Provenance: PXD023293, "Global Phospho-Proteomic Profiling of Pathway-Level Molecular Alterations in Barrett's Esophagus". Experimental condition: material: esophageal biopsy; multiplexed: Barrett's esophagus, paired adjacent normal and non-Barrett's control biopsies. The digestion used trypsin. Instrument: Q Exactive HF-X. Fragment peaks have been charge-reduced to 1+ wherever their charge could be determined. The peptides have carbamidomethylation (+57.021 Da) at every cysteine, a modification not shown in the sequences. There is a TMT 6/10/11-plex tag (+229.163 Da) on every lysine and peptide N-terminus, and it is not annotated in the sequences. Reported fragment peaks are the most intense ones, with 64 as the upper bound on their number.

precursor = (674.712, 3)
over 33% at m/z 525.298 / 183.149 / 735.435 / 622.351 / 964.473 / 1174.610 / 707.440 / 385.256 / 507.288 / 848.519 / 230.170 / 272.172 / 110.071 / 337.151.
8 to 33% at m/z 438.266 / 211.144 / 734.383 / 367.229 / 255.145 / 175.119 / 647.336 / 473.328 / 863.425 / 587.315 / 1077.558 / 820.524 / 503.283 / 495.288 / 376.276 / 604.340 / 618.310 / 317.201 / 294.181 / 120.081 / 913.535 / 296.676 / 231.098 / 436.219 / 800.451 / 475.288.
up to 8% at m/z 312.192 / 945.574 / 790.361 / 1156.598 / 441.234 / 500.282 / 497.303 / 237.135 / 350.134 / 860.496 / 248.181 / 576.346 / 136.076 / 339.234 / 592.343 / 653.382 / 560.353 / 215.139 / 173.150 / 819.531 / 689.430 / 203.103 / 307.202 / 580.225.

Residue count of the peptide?
16 residues long.

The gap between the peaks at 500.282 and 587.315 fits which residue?
The gap amounts to 87.033; the matching residue is serine (S) at residue mass 87.032.

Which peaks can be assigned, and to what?
175.12 y1 | 272.17 y2 | 385.26 y3 | 500.28 y4 | 587.32 y5 | 734.38 y6 | 863.43 y7 | 964.47 y8 | 1077.56 y9 | 1174.61 y10 | 367.23 b1 | 438.27 b2 | 525.30 b3 | 622.35 b4 | 735.44 b5 | 848.52 b6 | 945.57 b7 | 255.15 y2-NH3 | 1156.60 y10-H2O | 507.29 b3-H2O | 604.34 b4-H2O | 339.23 a1 | 497.30 a3 | 707.44 a5 | 820.52 a6 | 183.15 PI-CO internal | 203.10 TE-CO internal | 211.14 PI internal | 215.14 IT internal | 231.10 TE internal | 294.18 PIT-H2O internal | 312.19 PIT internal | 350.13 FSD internal | 441.23 PITE internal | 110.07 Imm-H | 120.08 Imm-F | 230.17 tag ion

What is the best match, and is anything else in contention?
HASPILPITEFSDIPR (0.99)

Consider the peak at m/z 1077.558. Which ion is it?
What appears at m/z 1077.558 is y9, namely the last 9 residues (ITEFSDIPR), charge 1+.